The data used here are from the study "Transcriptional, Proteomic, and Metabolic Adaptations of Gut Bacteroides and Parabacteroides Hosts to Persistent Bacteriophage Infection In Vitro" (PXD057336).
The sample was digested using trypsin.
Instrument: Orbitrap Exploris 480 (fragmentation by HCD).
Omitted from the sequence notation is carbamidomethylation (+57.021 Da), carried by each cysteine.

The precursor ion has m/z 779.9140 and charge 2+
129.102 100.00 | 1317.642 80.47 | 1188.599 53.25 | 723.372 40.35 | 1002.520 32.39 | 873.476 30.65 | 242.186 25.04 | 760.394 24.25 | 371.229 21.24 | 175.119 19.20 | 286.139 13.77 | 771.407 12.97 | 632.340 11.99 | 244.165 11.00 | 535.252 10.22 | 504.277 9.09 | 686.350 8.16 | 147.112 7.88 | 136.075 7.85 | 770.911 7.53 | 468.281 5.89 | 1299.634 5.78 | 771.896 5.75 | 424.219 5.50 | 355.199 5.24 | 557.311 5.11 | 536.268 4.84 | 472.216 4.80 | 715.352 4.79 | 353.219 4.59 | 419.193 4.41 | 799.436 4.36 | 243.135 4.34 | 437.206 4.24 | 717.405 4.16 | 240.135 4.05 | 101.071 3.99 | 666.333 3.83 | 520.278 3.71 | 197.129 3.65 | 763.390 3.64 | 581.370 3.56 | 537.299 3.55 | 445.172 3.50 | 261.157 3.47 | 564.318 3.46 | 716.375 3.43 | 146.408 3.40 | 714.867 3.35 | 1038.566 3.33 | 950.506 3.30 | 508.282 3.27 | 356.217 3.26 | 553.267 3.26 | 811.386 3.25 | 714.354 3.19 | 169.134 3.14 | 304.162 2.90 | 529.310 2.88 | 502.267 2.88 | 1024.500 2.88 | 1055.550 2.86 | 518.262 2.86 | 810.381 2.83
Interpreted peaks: y1+ +R 175.119, y2+ +E 304.162, y4+ +SL 504.277, y5+ +Q 632.340, y6+ +Q 760.394, y7+ +L 873.476, y8+ +E 1002.520, y9+ +W 1188.599, y10+ +E 1317.642, y11++ +K 723.372, b2+ +IK 242.186, b3+ +E 371.229, b4+ +W 557.311, b5+ +E 686.350, b6+ +L 799.436, b8+ +QQ 1055.550, y10-H2O+ 1299.634, b3-H2O+ 353.219, a4+ 529.310, parent-H2O++ 770.911, parent-NH3++ 771.407, int. EL 243.135, int. EWE 445.172, imm(Q) 101.071
Call: IKEWELQQSLER, probability 99%
Mods: none | Monoisotopic mass: 1557.8151 Da | Error: -1.1 ppm | Share of listed intensity explained: 60% | Bond coverage: 10 of 11 | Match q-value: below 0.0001 | Neutral mass: 1557.813 Da | Stretches of unproven order: S9-L10